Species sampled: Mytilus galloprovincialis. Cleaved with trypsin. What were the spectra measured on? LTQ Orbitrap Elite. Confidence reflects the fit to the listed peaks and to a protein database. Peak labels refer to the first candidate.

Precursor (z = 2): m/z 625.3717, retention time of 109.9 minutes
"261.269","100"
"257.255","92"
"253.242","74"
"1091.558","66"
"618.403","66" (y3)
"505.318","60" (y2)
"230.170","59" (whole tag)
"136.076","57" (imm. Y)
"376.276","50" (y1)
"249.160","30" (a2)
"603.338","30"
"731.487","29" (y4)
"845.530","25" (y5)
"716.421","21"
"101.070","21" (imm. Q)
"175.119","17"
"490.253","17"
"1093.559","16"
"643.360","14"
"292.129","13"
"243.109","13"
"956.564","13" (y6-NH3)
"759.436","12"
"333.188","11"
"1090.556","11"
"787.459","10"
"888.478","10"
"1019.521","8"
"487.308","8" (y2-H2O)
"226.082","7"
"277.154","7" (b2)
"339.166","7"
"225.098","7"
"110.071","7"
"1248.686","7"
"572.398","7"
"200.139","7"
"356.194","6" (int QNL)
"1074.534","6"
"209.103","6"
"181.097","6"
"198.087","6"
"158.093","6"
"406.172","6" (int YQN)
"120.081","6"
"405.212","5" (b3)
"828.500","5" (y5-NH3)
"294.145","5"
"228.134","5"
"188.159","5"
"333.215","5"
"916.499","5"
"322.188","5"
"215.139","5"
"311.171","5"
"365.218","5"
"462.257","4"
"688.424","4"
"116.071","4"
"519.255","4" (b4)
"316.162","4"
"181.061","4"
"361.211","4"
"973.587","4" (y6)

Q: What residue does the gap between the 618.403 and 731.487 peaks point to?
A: A difference of 113.084 is observed; it matches leucine or isoleucine (L/I), residue mass 113.084.

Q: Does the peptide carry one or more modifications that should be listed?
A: Yes, specifically a TMT 6/10/11-plex tag on K8.

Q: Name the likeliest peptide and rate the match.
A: LYQNLLEK(+229.16)
Match confidence: 0.99

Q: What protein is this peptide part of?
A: Dynein heavy chain, axonemal (MGAL_10B063050, A0A8B6DPS1), residues 3025 to 3032; number of other genes with the same peptide: 2.

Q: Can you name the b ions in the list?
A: b2, b3 and b4.